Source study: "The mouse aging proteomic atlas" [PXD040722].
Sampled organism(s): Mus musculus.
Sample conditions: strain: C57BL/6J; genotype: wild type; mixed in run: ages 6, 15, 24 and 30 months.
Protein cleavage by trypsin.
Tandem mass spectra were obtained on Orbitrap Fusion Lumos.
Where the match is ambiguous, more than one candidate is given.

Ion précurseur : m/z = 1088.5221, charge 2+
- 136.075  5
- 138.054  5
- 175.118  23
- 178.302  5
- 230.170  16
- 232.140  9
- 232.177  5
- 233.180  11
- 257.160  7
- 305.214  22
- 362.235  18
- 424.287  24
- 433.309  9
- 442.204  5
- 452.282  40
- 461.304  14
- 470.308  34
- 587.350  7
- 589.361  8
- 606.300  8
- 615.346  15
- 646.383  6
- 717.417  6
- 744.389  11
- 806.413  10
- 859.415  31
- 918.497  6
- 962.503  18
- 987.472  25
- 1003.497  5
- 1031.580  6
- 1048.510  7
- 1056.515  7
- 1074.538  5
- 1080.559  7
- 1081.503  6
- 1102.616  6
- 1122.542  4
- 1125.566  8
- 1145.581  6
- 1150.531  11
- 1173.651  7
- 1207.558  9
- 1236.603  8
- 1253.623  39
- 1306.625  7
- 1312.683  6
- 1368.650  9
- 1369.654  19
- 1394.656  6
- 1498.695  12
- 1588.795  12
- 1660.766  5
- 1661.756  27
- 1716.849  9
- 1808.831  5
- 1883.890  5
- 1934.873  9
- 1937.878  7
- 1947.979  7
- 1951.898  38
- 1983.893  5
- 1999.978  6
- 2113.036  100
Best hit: (tmtpro)-FYEDQYGVSLFNSM(ox)R [confident, 99%]
Modifications: a TMTpro tag on the N-terminus and oxidation on M14
Calculated mass: 2175.0267 Da
Precursor mass error: +1.3 ppm
Bonds covered: 9 of 14
Protein: Protein Niban 2 (Niban2, Q8R1F1)
Observed mass: 2175.030 Da
Stretches of unproven order: S9-M14
Marked peaks:
  136.075 immonium Y
  175.118 y1
  305.214 cleaved tag
  424.287 a1
  452.282 b1
  587.350 a2
  606.300 y5-CH4SO
  615.346 b2
  744.389 b3
  806.413 y7-CH4SO
  859.415 b4
  962.503 y9-CH4SO
  987.472 b5
  1056.515 p-CH4SO^2
  1122.542 a6
  1125.566 y10-CH4SO
  1150.531 b6
  1207.558 b7
  1253.623 y11-CH4SO
  1306.625 b8
  1368.650 y12-CH4SO
  1660.766 y14-CH4SO
  1983.893 b14-H2O